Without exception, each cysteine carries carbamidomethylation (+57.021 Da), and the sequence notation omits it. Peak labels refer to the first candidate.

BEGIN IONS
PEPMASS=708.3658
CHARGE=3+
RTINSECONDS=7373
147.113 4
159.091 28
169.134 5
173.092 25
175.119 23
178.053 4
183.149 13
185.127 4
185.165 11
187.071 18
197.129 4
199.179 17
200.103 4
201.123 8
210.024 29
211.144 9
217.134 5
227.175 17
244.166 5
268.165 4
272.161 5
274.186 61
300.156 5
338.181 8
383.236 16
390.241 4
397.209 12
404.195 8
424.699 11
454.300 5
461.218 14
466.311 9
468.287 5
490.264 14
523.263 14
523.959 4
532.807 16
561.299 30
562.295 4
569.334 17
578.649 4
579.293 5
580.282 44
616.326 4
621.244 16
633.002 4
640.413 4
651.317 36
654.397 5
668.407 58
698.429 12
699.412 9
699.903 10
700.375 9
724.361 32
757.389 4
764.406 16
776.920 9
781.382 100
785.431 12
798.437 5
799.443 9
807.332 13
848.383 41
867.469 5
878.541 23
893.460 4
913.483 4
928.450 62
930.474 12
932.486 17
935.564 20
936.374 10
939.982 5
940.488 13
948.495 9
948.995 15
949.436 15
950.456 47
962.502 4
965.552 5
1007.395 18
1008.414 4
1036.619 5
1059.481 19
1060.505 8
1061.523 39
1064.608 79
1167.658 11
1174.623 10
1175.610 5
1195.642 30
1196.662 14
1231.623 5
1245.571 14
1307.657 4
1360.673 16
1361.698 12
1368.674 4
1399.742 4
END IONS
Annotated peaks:
  175.119 y1
  274.186 y2
  490.264 y4
  561.299 y5
  724.361 y6
  781.382 y7
  928.450 y8
  1059.481 y9
  569.334 b5
  668.407 b6
  383.236 b7(2+)
  878.541 b8
  935.564 b9
  468.287 b9(2+)
  1064.608 b10
  532.807 b10(2+)
  1195.642 b11
  1399.742 b13
  700.375 b13(2+)
  185.165 a2
  640.413 a6
  1036.619 a10
  1167.658 a11
  169.134 internal VP-28
  173.092 internal AT
  183.149 internal PL-28
  187.071 internal GE
  197.129 internal VP
  211.144 internal PL
  268.165 internal PLG
  300.156 internal AEV
  397.209 internal AEVP
Peptide: VIRAEVPLGEMFGYATDVR - 90%
PTMs: none | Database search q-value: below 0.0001 | Residues whose order the peaks leave open: V1-E5, T16-D17

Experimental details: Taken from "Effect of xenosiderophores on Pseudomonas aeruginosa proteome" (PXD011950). organism=Pseudomonas aeruginosa PAO1. Sample conditions: strain: PAO1; material: cell lysate; medium: iron-starvation medium. The proteins were cleaved with trypsin. Data were collected on Q Exactive.